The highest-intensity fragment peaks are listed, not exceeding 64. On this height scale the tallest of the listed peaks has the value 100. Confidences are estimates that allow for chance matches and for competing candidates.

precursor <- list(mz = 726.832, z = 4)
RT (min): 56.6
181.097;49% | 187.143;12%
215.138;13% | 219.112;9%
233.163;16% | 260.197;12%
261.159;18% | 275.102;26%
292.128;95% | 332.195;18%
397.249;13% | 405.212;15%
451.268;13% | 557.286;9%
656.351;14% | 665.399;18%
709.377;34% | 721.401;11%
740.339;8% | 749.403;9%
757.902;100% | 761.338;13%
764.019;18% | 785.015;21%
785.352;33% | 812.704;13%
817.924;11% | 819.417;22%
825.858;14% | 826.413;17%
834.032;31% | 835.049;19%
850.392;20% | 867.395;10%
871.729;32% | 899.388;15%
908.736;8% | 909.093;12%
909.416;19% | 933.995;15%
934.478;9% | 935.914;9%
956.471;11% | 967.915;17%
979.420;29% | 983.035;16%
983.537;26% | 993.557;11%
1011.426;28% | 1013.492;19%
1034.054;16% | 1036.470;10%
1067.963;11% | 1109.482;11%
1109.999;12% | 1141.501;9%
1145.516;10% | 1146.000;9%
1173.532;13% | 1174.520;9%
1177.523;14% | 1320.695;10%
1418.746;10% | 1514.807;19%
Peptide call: YQLFAFISHM[Oxidation]GTSTMC[Carbamidomethyl]GHYVC[Carbamidomethyl]HIK
P(correct): 80%
Competing matches: YQLFAFISHMGTSTM[Oxidation]C[Carbamidomethyl]GHYVC[Carbamidomethyl]HIK 20%
The fragments leave the site open.
Species: Mus musculus
Fragment ions for the leading candidate:
260.20,y2
275.10,b2-NH3
292.13,b2
332.20,int(LFA)
397.25,y3
405.21,b3
557.29,y4
656.35,y5
761.34,y19 3+
785.02,y20 3+
785.35,y20 3+ iso1
819.42,y6
825.86,y14 2+
834.03,y21 3+
871.73,y22 3+
899.39,y15 2+
935.91,y16-CH4SO 2+
956.47,y7
967.92,y16 2+
979.42,y17-CH4SO 2+
1011.43,y17 2+
1013.49,y8
1067.96,y18 2+
1141.50,y19 2+
1173.53,y9
1174.52,b20 2+

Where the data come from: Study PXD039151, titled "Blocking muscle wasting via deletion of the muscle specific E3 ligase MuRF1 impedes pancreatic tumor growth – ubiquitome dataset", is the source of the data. The sample comes from Mus musculus. The sample: material: tibialis anterior muscle (pooled); extract: diGly (K-ε-GG) ubiquitin remnant peptide enrichment. Proteolytic enzyme: trypsin. Acquisition: HCD on Orbitrap Fusion Lumos.